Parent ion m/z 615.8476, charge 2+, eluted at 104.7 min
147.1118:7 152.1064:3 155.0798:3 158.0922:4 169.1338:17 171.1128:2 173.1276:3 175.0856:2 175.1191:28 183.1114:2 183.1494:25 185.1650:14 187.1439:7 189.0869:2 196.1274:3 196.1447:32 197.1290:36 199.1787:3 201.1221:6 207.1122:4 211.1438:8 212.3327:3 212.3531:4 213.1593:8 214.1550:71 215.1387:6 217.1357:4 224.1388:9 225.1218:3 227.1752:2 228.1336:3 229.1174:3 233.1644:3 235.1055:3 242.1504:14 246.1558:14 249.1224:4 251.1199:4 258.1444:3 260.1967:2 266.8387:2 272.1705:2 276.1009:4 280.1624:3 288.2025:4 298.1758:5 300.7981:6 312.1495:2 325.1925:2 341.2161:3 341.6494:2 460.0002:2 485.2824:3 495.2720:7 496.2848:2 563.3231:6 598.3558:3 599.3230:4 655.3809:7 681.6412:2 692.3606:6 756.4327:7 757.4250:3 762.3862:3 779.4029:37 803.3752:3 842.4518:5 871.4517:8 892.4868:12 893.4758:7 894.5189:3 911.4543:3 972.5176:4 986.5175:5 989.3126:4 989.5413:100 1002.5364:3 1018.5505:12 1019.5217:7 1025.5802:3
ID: QIPLSEQFLR
Assignment confidence: 0.99
Other possibilities: none
Mods: none | Mass error: +3.1 ppm | Explained intensity: 53% | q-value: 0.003 | Source protein: Aldehyde oxidase 1 (Aox1, Q9Z0U5) | Taxon: Rattus norvegicus
Marked peaks:
* 158.0922 = y1-17
* 173.1276 = int LS-28
* 175.1191 = y1
* 183.1114 = int LS-18
* 183.1494 = int IP-28
* 201.1221 = int LS
* 211.1438 = int IP
* 214.1550 = a2
* 224.1388 = b2-18
* 225.1218 = b2-17
* 242.1504 = b2
* 280.1624 = int PLS-18
* 288.2025 = y2
* 298.1758 = int PLS
* 495.2720 = y8^2+
* 563.3231 = y4
* 692.3606 = y5
* 762.3862 = y6-17
* 779.4029 = y6
* 892.4868 = y7
* 972.5176 = y8-17
* 989.5413 = y8

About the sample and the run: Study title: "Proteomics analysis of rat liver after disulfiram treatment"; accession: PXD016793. The sample material stems from Rattus norvegicus. Sample details: strain: Sprague-Dawley; material: liver; treatment: disulfiram; dose: 100 mg/kg body weight; medium: standard diet; time: 12 weeks. Peptides were produced with trypsin as the protease. Fragmentation was carried out by HCD, with Q Exactive as the instrument.